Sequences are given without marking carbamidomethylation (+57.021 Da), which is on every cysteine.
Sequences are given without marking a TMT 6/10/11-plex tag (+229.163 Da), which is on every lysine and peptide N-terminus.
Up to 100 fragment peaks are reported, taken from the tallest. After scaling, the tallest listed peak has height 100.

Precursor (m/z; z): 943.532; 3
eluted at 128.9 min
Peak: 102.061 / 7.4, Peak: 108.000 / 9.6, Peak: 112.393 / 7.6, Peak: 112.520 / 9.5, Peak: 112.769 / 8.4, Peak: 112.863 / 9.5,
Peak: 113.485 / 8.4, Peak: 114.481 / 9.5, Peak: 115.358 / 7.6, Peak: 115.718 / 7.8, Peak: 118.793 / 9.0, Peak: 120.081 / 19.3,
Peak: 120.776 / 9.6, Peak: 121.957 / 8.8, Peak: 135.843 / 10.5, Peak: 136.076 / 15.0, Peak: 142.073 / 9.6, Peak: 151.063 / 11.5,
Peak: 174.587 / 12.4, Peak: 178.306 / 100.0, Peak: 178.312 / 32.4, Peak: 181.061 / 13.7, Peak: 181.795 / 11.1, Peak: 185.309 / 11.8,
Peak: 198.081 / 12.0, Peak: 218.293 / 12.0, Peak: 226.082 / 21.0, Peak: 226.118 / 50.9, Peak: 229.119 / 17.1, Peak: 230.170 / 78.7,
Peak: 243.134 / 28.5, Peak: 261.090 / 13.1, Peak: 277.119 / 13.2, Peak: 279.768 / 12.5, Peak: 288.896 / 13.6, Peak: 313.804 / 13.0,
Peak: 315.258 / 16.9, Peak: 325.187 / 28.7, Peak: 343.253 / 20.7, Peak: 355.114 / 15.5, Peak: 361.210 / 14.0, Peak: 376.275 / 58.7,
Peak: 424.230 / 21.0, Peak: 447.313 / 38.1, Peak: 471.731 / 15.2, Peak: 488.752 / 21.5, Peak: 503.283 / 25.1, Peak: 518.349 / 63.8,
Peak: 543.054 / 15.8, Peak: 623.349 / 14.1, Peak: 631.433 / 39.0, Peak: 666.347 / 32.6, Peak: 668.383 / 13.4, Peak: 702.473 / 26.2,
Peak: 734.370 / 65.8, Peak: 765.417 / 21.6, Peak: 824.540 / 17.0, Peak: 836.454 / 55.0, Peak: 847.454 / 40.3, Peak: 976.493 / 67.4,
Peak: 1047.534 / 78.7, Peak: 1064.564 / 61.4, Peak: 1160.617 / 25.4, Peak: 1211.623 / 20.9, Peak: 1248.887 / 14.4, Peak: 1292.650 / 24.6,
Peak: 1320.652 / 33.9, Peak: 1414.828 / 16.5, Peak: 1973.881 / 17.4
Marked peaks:
- whole tag, 230.170
- internal-PQV, 325.187
- b1, 361.210
- y1, 376.275
- y2, 447.313
- y3, 518.349
- internal-PQVINA, 623.349
- y4, 631.433
- y5, 702.473
- b5, 734.370
- b6, 847.454
- b7, 976.493
- b8, 1047.534
- b9, 1160.617
- a10, 1292.650
- b10, 1320.652
Candidate: MSASQLEALCPQVINAALALAAK
Estimated confidence: 0.99
Molecular formula: C118[13C]8H216N30[15N]2O36S2 | Cleavages seen: 12 of 22 | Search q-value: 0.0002 | Protein match: Catenin alpha-1 (Ctnna1, P26231) | Location: 452-474 | Measured neutral mass: 2827.574 Da | Residues whose order the peaks leave open: S2-Q5, P11-L18

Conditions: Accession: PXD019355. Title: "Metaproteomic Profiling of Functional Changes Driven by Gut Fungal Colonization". organism=Mus musculus. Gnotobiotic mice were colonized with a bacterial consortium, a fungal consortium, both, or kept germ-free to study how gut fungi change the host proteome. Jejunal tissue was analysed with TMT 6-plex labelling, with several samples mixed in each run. Sample conditions: material: jejunal tissue. The proteins were cleaved with trypsin. Instrument: Orbitrap Fusion Lumos (fragmentation by HCD).